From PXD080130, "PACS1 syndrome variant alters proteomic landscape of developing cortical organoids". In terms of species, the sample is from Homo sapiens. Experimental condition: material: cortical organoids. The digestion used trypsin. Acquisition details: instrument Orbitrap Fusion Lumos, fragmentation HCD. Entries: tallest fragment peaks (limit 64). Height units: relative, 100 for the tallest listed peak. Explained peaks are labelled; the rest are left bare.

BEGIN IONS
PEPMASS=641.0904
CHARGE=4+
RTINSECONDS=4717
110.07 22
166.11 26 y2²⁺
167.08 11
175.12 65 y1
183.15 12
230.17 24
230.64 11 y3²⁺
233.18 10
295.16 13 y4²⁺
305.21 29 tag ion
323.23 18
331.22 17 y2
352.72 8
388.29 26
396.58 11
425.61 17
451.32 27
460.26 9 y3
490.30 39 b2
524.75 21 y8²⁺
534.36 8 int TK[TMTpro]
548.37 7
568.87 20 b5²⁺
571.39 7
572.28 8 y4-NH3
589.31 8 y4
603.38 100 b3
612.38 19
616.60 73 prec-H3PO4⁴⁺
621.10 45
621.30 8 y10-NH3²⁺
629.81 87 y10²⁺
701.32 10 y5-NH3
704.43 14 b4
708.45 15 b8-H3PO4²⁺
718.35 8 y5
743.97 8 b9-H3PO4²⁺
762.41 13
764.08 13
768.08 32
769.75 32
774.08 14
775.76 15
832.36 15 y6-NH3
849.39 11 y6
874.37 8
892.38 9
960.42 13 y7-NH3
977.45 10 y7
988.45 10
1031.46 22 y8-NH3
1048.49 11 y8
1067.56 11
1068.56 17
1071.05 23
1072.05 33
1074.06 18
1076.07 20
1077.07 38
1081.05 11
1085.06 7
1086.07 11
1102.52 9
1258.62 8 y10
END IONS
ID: [TMTpro]-GQLTK[TMTpro]S[Phospho]PLAQMEEERR
Probability: 99%
Modified residues: a TMTpro tag on the N-terminus, a TMTpro tag on K5 and phosphorylation on S6
Elemental formula: C93[13C]14H184N27[15N]4O36PS
Calculated mass: 2560.3330 Da
Explained intensity: 53%
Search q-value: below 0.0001
Protein match: Septin-7 (SEPTIN7, Q16181)
Residues: 329-344
Protein's organism: Homo sapiens
Measured neutral mass: 2560.332 Da